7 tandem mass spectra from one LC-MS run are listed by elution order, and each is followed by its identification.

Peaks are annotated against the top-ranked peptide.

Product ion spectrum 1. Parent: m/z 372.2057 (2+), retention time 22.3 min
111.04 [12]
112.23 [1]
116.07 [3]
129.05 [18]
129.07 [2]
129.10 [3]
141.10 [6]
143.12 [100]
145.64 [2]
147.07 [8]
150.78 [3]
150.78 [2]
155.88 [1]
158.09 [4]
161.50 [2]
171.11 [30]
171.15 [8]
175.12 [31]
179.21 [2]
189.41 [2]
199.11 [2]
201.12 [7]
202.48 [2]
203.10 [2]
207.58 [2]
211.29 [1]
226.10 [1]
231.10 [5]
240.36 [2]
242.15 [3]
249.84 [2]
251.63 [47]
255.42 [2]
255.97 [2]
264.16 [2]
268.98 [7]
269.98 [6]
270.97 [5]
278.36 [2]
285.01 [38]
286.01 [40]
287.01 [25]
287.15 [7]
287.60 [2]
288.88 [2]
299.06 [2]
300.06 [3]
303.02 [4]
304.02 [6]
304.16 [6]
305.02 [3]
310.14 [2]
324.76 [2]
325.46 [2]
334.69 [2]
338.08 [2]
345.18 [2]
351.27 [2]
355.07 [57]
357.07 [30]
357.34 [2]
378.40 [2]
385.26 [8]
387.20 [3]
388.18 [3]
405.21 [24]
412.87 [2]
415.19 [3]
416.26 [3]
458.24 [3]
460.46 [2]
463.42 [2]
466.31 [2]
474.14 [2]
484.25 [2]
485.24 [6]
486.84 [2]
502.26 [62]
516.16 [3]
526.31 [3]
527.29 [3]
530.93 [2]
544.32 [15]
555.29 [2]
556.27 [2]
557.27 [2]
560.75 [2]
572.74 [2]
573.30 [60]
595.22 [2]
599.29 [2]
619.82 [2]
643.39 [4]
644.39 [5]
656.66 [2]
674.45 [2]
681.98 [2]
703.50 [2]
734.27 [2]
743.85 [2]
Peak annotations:
- 143.12: a2
- 502.26: y4
- 573.30: y5
- 251.63: y4++
- 175.12: y1
- 171.11: b2
- 405.21: y3
- 287.15: y5++
- 304.16: y2
- 485.24: y4-NH3
- 231.10: internal TE
- 158.09: y1-NH3
- 388.18: y3-NH3
- 242.15: b3
- 387.20: y3-H2O
- 203.10: internal TE-CO
- 484.25: y4-H2O
- 555.29: y5-H2O
- 556.27: y5-NH3
- 199.11: internal PT
- 334.69: y6-H2O++
Best hit: GIAPTER
Reliability: very high, 99%
Neutral mass: 742.397 Da

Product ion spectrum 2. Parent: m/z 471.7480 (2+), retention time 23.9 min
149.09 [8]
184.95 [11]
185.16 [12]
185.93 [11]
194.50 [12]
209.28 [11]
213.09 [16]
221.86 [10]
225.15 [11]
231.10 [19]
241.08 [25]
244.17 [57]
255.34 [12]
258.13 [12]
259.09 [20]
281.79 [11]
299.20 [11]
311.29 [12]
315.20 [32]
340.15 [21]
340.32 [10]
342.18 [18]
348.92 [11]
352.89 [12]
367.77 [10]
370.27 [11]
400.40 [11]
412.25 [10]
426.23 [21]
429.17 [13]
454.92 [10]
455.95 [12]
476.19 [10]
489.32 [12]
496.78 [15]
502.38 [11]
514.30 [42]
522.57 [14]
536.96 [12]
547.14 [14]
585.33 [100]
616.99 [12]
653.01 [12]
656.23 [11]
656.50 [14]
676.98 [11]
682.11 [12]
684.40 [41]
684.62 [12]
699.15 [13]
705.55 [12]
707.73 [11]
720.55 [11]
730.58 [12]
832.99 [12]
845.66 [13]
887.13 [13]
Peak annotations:
- 585.33: y6
- 244.17: y2
- 514.30: y5
- 684.40: y7
- 315.20: y3
- 241.08: b2-H2O
- 426.23: y4-NH3
- 340.15: b3-H2O
- 259.09: b2
- 231.10: a2
- 342.18: internal AAQA
Best hit: EEVAAQAPK
Reliability: very high, 99%
Neutral mass: 941.481 Da

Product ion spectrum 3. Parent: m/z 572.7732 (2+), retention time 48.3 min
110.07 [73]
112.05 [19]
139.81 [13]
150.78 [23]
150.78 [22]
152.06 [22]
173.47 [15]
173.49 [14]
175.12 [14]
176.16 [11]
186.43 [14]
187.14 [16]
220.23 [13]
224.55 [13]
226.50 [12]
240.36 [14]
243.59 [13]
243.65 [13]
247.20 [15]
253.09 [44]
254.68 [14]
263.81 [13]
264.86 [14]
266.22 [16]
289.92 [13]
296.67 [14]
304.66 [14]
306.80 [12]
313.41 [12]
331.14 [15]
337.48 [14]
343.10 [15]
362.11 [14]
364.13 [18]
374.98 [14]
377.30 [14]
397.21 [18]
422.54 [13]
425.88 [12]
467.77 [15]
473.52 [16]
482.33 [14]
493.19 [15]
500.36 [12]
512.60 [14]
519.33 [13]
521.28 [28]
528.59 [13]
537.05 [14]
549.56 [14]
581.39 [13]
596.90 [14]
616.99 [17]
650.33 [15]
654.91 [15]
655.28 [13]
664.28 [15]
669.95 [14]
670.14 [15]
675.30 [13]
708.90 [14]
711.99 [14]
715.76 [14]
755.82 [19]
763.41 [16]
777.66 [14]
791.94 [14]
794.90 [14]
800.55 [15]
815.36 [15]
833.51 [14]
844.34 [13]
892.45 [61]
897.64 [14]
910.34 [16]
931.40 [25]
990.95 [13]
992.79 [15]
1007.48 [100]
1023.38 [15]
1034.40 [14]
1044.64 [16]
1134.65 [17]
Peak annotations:
- 1007.48: y8
- 110.07: imm(H)
- 892.45: y7
- 253.09: b2
- 521.28: y4
- 364.13: b3-H2O
- 763.41: y6
- 650.33: y5
- 175.12: y1
Best hit: HDELEAQFR
Reliability: very high, 99%
Neutral mass: 1143.532 Da

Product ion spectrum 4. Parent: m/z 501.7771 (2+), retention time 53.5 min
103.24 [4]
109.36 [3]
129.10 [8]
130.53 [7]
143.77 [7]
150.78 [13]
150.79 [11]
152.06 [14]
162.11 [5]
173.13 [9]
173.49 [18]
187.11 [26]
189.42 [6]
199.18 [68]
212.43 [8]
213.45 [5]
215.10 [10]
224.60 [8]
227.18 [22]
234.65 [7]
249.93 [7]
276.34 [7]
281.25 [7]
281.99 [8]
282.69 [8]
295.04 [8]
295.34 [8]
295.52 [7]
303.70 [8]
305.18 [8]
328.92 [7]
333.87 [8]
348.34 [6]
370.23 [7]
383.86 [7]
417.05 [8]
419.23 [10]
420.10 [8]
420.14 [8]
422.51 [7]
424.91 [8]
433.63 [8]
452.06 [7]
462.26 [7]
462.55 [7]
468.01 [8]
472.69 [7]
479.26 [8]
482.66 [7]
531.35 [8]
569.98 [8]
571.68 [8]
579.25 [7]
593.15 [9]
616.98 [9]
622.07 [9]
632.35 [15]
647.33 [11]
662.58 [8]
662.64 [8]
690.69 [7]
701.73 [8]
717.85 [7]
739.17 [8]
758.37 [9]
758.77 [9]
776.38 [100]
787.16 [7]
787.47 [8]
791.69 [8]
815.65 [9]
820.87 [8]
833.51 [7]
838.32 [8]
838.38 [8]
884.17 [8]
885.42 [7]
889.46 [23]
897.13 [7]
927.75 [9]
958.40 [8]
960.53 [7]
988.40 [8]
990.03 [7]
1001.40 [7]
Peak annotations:
- 776.38: y7
- 199.18: a2
- 889.46: y8
- 227.18: b2
- 647.33: y6
- 419.23: y4
- 758.37: y7-H2O
- 129.10: y1-H2O
- 305.18: y3
Best hit: LLEDLNASK
Reliability: very high, 99%
Neutral mass: 1001.540 Da

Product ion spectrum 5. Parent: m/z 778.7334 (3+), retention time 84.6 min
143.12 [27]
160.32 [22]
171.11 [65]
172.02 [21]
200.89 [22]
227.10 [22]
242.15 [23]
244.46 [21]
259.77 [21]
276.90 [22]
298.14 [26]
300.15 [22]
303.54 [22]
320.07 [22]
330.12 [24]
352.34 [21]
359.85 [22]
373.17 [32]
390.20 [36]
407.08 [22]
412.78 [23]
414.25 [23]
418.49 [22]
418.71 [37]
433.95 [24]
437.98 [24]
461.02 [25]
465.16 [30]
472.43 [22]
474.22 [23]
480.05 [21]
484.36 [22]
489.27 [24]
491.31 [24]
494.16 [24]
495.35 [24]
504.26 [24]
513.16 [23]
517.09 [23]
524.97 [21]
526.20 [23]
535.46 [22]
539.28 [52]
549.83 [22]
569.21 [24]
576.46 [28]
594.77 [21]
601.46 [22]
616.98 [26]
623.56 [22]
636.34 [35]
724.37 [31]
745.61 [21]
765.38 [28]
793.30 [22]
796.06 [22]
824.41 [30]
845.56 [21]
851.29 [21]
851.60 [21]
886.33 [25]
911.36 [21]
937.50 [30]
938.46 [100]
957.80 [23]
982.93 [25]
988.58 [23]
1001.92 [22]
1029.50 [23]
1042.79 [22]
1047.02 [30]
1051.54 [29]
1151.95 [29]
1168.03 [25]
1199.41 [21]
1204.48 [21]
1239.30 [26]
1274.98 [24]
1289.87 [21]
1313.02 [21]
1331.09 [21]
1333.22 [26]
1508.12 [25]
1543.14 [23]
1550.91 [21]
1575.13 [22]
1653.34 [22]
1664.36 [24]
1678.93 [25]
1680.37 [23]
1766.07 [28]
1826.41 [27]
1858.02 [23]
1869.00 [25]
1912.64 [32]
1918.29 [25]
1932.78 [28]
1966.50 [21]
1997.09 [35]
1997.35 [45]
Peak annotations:
- 938.46: y8
- 171.11: b2
- 539.28: b6
- 390.20: y3
- 636.34: b7
- 373.17: y3-NH3
- 1047.02: y20++
- 824.41: y7
- 937.50: b10
- 1051.54: y9
- 143.12: a2
- 489.27: y4
- 242.15: b3
Best hit: VAAPEAPTTVSASTLNTSFVQDK
Reliability: high, 90%
Neutral mass: 2333.178 Da

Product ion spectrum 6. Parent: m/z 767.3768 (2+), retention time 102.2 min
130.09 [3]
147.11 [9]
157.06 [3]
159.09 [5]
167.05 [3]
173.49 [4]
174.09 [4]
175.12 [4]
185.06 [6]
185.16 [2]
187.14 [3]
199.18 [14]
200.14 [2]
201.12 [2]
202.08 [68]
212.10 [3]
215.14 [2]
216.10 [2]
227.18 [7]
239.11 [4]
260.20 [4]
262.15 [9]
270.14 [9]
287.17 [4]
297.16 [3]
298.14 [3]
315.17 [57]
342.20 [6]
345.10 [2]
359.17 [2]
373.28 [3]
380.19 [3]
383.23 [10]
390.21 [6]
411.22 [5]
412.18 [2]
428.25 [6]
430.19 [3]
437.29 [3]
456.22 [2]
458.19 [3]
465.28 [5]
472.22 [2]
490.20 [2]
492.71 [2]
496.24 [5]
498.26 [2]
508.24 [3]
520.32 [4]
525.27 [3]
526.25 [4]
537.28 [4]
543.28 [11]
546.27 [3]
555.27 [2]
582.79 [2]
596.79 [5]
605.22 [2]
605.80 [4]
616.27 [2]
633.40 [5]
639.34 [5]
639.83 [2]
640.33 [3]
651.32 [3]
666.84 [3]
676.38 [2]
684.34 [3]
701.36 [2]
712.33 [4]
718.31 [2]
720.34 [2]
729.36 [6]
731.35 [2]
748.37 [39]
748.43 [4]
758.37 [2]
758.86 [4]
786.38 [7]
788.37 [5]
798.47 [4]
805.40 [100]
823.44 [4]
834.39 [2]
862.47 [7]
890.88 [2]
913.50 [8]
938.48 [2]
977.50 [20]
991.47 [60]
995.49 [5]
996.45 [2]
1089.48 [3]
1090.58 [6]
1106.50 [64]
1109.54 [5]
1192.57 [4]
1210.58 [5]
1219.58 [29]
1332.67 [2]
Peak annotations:
- 805.40: y7
- 202.08: b2
- 1106.50: y9
- 991.47: y8
- 315.17: b3
- 748.37: y6
- 1219.58: y10
- 199.18: internal LL-CO
- 543.28: b5
- 262.15: y2
- 227.18: internal LL
- 786.38: b7
- 185.06: b2-NH3
- 342.20: internal LLD
- 729.36: b6
- 428.25: b4
- 390.21: y3
- 496.24: y8++
- 159.09: imm(W)
- 411.22: b4-NH3
- 788.37: y7-NH3
- 526.25: b5-NH3
- 758.86: parent-NH3++
- 175.12: y1
- 537.28: y4
- 712.33: b6-NH3
- 174.09: a2
- 287.17: a3
- 525.27: b5-H2O
- 666.84: y11++
- 651.32: y5
- 212.10: internal PN
- 297.16: b3-H2O
- 298.14: b3-NH3
- 1089.48: y9-NH3
- 1332.67: y11
- 731.35: y6-NH3
- 359.17: internal PNF
- 758.37: parent-H2O++
- 472.22: internal LDWG
- 701.36: a6
- 216.10: internal QS
Best hit: SNLLDWGPNFQSR
Reliability: very high, 99%
Neutral mass: 1532.739 Da

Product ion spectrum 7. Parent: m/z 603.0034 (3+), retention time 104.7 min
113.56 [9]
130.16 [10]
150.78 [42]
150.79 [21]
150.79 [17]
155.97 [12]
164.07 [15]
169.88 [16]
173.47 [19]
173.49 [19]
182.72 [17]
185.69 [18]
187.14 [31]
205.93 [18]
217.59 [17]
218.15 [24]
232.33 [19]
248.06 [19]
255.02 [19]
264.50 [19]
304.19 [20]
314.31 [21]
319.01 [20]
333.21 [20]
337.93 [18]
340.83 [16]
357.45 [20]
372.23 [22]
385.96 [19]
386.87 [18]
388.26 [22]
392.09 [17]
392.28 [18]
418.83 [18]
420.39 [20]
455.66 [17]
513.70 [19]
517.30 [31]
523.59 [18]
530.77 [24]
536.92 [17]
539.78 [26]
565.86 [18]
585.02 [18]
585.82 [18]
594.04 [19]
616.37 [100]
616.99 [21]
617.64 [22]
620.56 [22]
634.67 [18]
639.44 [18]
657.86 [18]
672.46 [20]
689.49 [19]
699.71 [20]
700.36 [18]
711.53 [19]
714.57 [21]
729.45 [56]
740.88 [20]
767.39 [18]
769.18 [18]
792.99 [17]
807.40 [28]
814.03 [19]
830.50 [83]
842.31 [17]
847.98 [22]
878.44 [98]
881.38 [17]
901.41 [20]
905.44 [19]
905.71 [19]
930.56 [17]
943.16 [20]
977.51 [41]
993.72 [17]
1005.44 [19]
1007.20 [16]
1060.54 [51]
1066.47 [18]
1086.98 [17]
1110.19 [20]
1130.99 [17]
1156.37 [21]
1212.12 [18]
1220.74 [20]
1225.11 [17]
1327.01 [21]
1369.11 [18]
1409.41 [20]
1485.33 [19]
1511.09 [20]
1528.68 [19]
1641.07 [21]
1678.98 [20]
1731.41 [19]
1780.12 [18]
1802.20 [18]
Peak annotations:
- 616.37: y6
- 878.44: b9
- 830.50: y8
- 729.45: y7
- 1060.54: b11-H2O
- 977.51: b10
- 517.30: y5
- 807.40: b8
- 539.78: b11++
- 530.77: b11-H2O++
- 218.15: y2
- 388.26: y4
Best hit: AGILAHDEAVTIVEGLAK
Reliability: high, 90%
Neutral mass: 1805.988 Da

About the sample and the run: The sample material stems from Chlamydomonas reinhardtii. The protease here was trypsin. Instrument | Orbitrap Fusion.